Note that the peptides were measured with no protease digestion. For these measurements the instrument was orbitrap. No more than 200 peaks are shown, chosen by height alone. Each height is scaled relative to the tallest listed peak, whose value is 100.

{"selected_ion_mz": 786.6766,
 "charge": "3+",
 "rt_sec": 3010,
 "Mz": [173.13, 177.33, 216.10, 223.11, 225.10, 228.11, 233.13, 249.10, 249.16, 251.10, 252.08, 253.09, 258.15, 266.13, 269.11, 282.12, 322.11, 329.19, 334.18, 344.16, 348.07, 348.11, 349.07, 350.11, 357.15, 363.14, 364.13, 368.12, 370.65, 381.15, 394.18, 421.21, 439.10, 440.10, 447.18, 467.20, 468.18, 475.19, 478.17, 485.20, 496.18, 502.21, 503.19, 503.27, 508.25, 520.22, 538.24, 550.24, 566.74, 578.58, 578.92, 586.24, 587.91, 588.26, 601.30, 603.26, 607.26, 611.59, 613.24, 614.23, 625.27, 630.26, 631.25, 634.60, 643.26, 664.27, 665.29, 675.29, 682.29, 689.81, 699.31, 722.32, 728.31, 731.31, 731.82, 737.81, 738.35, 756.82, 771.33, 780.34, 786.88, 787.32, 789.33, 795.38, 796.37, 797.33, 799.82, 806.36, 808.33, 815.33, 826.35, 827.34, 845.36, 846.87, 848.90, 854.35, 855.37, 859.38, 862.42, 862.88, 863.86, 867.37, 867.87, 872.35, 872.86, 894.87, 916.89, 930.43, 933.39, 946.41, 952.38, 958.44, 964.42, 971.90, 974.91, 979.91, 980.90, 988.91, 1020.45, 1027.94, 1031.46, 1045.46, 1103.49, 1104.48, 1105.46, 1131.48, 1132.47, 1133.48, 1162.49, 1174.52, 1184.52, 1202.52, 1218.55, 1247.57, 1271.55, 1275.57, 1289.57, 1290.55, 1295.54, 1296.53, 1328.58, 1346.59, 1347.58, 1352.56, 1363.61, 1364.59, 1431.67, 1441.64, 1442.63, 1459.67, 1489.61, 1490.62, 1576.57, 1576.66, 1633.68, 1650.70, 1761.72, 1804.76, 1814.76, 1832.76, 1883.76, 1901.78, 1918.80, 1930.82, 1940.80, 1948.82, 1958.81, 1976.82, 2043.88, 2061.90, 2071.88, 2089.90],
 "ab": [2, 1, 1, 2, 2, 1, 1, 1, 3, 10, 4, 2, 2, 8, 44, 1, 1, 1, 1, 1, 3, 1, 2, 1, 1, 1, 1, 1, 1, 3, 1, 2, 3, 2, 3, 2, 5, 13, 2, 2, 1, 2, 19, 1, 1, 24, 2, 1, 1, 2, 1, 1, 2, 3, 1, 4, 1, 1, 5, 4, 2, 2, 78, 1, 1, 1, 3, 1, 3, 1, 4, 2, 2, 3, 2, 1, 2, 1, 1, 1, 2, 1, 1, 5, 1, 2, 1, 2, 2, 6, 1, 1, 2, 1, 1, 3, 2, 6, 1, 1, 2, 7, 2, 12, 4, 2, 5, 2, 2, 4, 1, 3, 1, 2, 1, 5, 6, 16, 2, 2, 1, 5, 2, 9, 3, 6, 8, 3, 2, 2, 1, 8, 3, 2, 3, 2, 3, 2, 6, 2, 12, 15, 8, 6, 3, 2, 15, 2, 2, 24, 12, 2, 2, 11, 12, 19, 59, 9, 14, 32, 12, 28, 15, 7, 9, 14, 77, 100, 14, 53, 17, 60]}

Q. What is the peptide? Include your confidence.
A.
1) YSDHQPSGPYYGHSGQASGLYS (secure, 99%)

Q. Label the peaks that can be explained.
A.
- y2, 269.11
- b2, 251.10
- b4, 503.19
- b5, 631.25
- b6, 728.31
- b7, 815.33
- b8, 872.35
- b10, 1132.47
- b10++, 566.74
- b11, 1295.54
- b12, 1352.56
- b13, 1489.61
- b14, 1576.66
- b15, 1633.68
- b16, 1761.72
- b17, 1832.76
- b17++, 916.89
- b19, 1976.82
- b19++, 988.91
- b20, 2089.90
- b20++, 1045.46
- y4-H2O, 421.21
- b5-H2O, 613.24
- b7-H2O, 797.33
- b8-H2O, 854.35
- b9-NH3, 952.38
- b15-H2O++, 808.33
- b17-H2O, 1814.76
- b18-H2O, 1901.78
- b19-H2O, 1958.81
- b19-H2O++, 979.91
- b20-H2O, 2071.88
- a2, 223.11
- a4, 475.19
- a5, 603.26
- a10, 1104.48
- a17, 1804.76
- a19, 1948.82
- a20, 2061.90
- internal-ASG, 216.10
- internal-HS, 225.10
- internal-DH, 253.09
- internal-SGL, 258.15
- internal-HQ, 266.13
- internal-GHS, 282.12
- internal-ASGL, 329.19
- internal-GLY, 334.18
- internal-SGQA, 344.16
- internal-DHQ, 381.15
- internal-SDHQ, 468.18
- internal-PSGPYY, 665.29
- b10 iso1, 1133.48

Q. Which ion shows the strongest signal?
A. Peak at m/z 1976.82, assigned b19: the first 19 residues (YSDHQPSGPYYGHSGQASG), charge 1+.

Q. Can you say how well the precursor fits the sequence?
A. Calc. m/z 786.6734, error +4.0 ppm.

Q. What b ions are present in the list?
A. b2, b4, b5, b6, b7, b8, b10, b11, b12, b13, b14, b15, b16, b17, b19 and b20.